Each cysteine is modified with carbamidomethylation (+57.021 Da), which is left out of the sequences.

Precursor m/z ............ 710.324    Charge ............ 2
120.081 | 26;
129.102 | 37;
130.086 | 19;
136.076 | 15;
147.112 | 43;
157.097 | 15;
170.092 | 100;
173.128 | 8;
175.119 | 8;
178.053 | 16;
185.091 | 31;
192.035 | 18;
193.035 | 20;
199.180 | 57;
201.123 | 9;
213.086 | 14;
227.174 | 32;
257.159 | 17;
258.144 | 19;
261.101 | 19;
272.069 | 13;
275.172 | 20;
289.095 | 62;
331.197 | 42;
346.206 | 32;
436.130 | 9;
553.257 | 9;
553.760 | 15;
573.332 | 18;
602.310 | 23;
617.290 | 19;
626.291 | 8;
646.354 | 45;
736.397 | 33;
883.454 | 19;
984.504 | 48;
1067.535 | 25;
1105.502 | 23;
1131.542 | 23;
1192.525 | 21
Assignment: [Carbamyl]-NMM[Oxidation]TFYNLAQK, 55%
Fragment assignments: 120.08 immonium F, 129.10 y1-H2O, 130.09 y1-NH3, 136.08 immonium Y, 147.11 y1, 257.16 y2-H2O, 258.14 y2-NH3, 261.10 a2, 272.07 b2-NH3, 275.17 y2, 289.10 b2, 346.21 y3, 436.13 b3, 573.33 y5, 736.40 y6, 883.45 y7, 984.50 y8, 1131.54 y9

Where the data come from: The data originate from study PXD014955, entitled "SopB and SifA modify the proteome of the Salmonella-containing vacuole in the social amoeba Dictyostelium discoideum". The study's record names Dictyostelium discoideum and Salmonella enterica subsp. enterica serovar Typhimurium str. 14028S. Sample conditions: fraction: gel slice 4. Proteins were subjected to digestion with trypsin. Tandem mass spectra were obtained on Q Exactive by means of HCD fragmentation.